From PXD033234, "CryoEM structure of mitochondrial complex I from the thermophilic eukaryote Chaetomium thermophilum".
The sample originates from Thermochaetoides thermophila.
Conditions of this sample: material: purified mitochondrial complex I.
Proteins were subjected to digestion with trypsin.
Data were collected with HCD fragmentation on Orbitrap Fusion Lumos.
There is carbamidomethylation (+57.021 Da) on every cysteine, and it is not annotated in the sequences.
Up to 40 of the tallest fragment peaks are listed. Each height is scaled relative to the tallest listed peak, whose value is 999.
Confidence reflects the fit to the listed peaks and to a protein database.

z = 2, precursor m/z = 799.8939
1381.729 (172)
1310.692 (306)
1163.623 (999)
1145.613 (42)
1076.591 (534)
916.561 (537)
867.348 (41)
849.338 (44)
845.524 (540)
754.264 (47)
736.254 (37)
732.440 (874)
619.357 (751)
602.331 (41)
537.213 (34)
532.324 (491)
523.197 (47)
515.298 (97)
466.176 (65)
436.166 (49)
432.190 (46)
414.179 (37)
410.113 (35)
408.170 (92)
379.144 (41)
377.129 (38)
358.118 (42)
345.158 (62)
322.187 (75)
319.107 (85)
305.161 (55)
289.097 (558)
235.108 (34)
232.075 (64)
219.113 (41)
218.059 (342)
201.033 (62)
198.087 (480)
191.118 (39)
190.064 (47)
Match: GCAFSCAILSPIFR
Confidence in the match: 99%
Other candidates: n/a
Modified residues: only the fixed ones | Elemental formula: C71H111N19O19S2 | Matched intensity: 91% | Backbone bonds with an ion: 10 of 13 | From protein: Uncharacterized protein (CTHT_0029880, G0S8H3) | Measured neutral mass: 1597.773 Da | Order not shown by the fragments: G1-C2, P11-I12, F13-R14
Peak annotations:
1381.729 (172) "y12"
1310.692 (306) "y11"
1163.623 (999) "y10"
1145.613 (42) "y10-18"
1076.591 (534) "y9"
916.561 (537) "y8"
867.348 (41) "b8"
849.338 (44) "b8-18"
845.524 (540) "y7"
754.264 (47) "b7"
736.254 (37) "b7-18"
732.440 (874) "y6"
619.357 (751) "y5"
602.331 (41) "y5-17"
537.213 (34) "n/a"
532.324 (491) "y4"
523.197 (47) "b5"
515.298 (97) "y4-17"
466.176 (65) "internal CAFS"
436.166 (49) "b4"
432.190 (46) "internal SCAI"
414.179 (37) "n/a"
410.113 (35) "n/a"
408.170 (92) "a4"
379.144 (41) "internal CAF"
377.129 (38) "n/a"
358.118 (42) "n/a"
345.158 (62) "internal CAI"
322.187 (75) "y2"
319.107 (85) "internal SCA"
305.161 (55) "y2-17"
289.097 (558) "b3"
235.108 (34) "internal FS"
232.075 (64) "internal CA"
219.113 (41) "internal AF"
218.059 (342) "b2"
201.033 (62) "n/a"
198.087 (480) "n/a"
191.118 (39) "internal AF-28"
190.064 (47) "a2"